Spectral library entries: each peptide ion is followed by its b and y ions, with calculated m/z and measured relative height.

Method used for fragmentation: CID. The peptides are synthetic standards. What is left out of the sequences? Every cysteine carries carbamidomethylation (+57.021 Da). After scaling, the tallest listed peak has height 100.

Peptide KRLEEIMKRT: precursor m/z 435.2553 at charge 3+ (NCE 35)
138.587=1 "y2^2", 143.105=1 "b2^2", 202.634=1 "y3^2"
264.169=3 "b4^2", 268.155=27 "y4^2", 276.167=10 "y2"
285.203=7 "b2", 324.697=72 "y5^2", 328.690=9 "b5^2"
385.232=24 "b6^2", 389.218=30 "y6^2", 398.287=7 "b3"
404.262=81 "y3", 450.752=5 "b7^2", 453.739=1 "y7^2"
510.281=24 "y8^2", 514.800=4 "b8^2", 527.330=27 "b4"
535.302=100 "y4", 588.332=7 "y9^2", 592.850=7 "b9^2"
648.386=12 "y5", 656.373=39 "b5", 769.457=9 "b6"
777.429=2 "y6", 900.497=2 "b7", 906.471=1 "y7"
1019.555=1 "y8", 1028.592=1 "b8"

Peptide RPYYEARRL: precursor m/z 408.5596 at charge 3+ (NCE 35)
127.584=1 "b2^2", 132.102=1 "y1", 209.116=1 "b3^2"
222.656=1 "y3^2", 254.161=7 "b2", 258.174=100 "y4^2"
288.203=2 "y2", 322.696=1 "y5^2", 355.169=1 "b5^2"
390.687=3 "b6^2", 404.227=1 "y6^2", 417.224=4 "b3"
444.304=1 "y3", 468.738=2 "b7^2", 485.759=7 "y7^2"
515.341=1 "y4", 534.285=26 "y8^2", 546.789=1 "b8^2"
580.288=3 "b4", 644.384=1 "y5", 709.330=32 "b5"
780.367=1 "b6", 807.447=1 "y6", 936.469=1 "b7"
970.510=1 "y7", 1067.563=1 "y8", 1092.570=1 "b8"

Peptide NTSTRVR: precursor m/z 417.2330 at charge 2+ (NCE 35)
175.119=100 "y1", 216.098=45 "b2", 266.172=14 "y4^2"
274.187=29 "y2", 280.643=5 "b5^2", 303.130=7 "b3"
309.688=37 "y5^2", 330.177=17 "b6^2", 360.212=83 "y6^2"
404.178=12 "b4", 430.288=11 "y3", 531.336=25 "y4"
560.279=49 "b5", 618.368=66 "y5", 659.347=72 "b6"
719.416=6 "y6"

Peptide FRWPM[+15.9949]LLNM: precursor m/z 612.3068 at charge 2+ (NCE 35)
264.101=42 "y2", 294.158=1 "b4^2", 304.177=19 "b2"
377.185=10 "y3", 424.218=5 "b6^2", 490.256=29 "b3"
490.269=29 "y4", 537.781=82 "b8^2", 587.309=7 "b4"
637.305=2 "y5", 734.344=36 "b5", 734.358=36 "y6"
847.428=29 "b6", 920.437=24 "y7", 960.512=100 "b7"
1074.555=16 "b8", 1076.538=7 "y8"

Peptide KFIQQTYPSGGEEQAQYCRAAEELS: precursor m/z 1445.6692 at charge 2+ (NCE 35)
477.219=1 "y4", 517.313=2 "b4", 548.256=1 "y5"
619.293=1 "y6", 645.372=4 "b5", 713.325=1 "y12^2"
733.352=1 "b13^2", 746.420=5 "b6", 775.394=5 "y7"
797.381=1 "b14^2", 842.368=1 "y14^2", 899.389=1 "y16^2"
909.483=25 "b7", 935.425=9 "y8", 978.460=1 "b17^2"
991.431=3 "y18^2", 1006.536=3 "b8", 1058.476=1 "b18^2"
1072.963=1 "y19^2", 1093.568=3 "b9", 1098.488=20 "y9"
1123.487=1 "y20^2", 1150.589=3 "b10", 1172.045=7 "b20^2"
1187.516=1 "y21^2", 1207.563=14 "b21^2", 1207.611=14 "b11"
1226.547=10 "y10", 1251.546=3 "y22^2", 1272.085=25 "b22^2"
1297.584=15 "y11", 1336.606=37 "b23^2", 1336.653=37 "b12"
1381.622=3 "y24^2", 1393.148=57 "b24^2", 1425.643=7 "y12"
1465.696=5 "b13", 1554.685=12 "y13", 1593.754=5 "b14"
1664.792=6 "b15", 1683.728=3 "y14", 1740.749=7 "y15"
1792.850=6 "b16", 1797.771=13 "y16", 1884.803=7 "y17"
1955.913=3 "b17", 1981.856=100 "y18"

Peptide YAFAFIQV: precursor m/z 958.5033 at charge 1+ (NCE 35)
359.229=2 "y3", 382.176=4 "b3", 453.213=10 "b4"
506.297=4 "y4", 577.334=4 "y5", 600.282=40 "b5"
713.366=100 "b6", 724.403=11 "y6", 795.440=1 "y7"
841.424=60 "b7"

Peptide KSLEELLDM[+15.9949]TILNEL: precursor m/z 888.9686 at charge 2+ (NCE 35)
329.218=1 "b3", 375.187=3 "y3", 407.239=1 "b7^2"
458.261=2 "b4", 464.753=1 "b8^2", 488.271=6 "y4"
538.271=1 "b9^2", 587.304=10 "b5", 601.356=3 "y5"
645.336=19 "b11^2", 700.388=31 "b6", 702.403=9 "y6"
813.472=100 "b7", 823.421=20 "b14^2", 849.439=1 "y7"
928.499=1 "b8", 964.466=5 "y8", 1075.534=3 "b9"
1077.550=2 "y9", 1176.582=2 "b10", 1190.634=1 "y10"
1289.666=9 "b11", 1319.676=1 "y11", 1402.750=6 "b12"
1516.793=3 "b13"

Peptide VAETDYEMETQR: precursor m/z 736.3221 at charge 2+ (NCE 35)
300.155=10 "b3", 303.178=13 "y2", 397.179=1 "y6^2"
401.203=11 "b4", 404.225=66 "y3", 478.711=3 "y7^2"
516.230=36 "b5", 533.268=69 "y4", 536.224=7 "y8^2"
586.748=4 "y9^2", 651.269=49 "y10^2", 664.308=100 "y5"
679.293=35 "b6", 686.788=22 "y11^2", 793.351=98 "y6"
808.336=36 "b7", 939.376=40 "b8", 956.414=100 "y7"
1068.419=47 "b9", 1071.441=65 "y8", 1169.467=9 "b10"
1172.489=75 "y9", 1297.525=12 "b11", 1301.531=20 "y10"
1372.568=2 "y11"

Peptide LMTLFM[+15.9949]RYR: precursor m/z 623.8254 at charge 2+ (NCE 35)
175.119=1 "y1", 245.132=6 "b2", 321.163=6 "y4^2"
338.182=16 "y2", 346.180=20 "b3", 394.697=1 "y5^2"
451.239=6 "y6^2", 455.238=4 "b7^2", 459.264=9 "b4"
494.283=13 "y3", 501.763=10 "y7^2", 567.283=12 "y8^2"
606.332=100 "b5", 641.319=5 "y4", 753.367=3 "b6"
788.387=7 "y5", 901.471=7 "y6", 909.469=11 "b7"
1002.519=7 "y7", 1072.532=19 "b8", 1133.559=1 "y8"